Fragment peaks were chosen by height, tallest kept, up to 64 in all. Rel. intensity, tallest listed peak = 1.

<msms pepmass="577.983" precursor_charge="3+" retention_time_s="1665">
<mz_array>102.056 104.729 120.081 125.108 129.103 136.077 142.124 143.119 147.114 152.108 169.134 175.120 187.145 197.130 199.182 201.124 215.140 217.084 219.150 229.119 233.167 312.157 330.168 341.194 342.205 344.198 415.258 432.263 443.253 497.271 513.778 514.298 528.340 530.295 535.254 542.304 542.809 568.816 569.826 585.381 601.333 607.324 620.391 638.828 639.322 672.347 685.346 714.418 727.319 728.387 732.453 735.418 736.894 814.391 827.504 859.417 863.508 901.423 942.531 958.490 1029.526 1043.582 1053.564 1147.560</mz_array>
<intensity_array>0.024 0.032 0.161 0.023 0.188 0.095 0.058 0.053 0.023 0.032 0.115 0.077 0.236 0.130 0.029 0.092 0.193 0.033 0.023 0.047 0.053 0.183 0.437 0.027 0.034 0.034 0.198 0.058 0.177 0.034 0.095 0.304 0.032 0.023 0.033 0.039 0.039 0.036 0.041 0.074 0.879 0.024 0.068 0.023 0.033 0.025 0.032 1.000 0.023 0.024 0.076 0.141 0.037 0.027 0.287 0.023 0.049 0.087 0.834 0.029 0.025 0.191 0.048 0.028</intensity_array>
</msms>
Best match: KFIPVFVSENMVGHK
Match confidence: 90%
Other contenders: none
Elemental formula: C81H126N20O20S; Matched intensity: 10%; Bonds covered: 8 of 14; Observed mass: 1730.927 Da; Residues the ladder does not order: K1-I3, P4-V5, N10-V12, G13-H14
Fragment ions: y1-H2O 129.103 | imm. F 120.081 | y8 901.423 | b6 732.453 | b5 585.381 | y6 685.346 | y10 1147.560 | y3 341.194 | y7 814.391 | y12²⁺ 672.347 | imm. E 102.056 | y1 147.114

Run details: Sample conditions: material: cells; genotype: wild type; treatment: electron donor: methanol; dose: 20 mM; medium: sulfate basal medium with cobalt and vitamin B12; time: mid-exponential phase. The proteins had been digested by trypsin. Instrument = Orbitrap Exploris 480; fragmentation = HCD.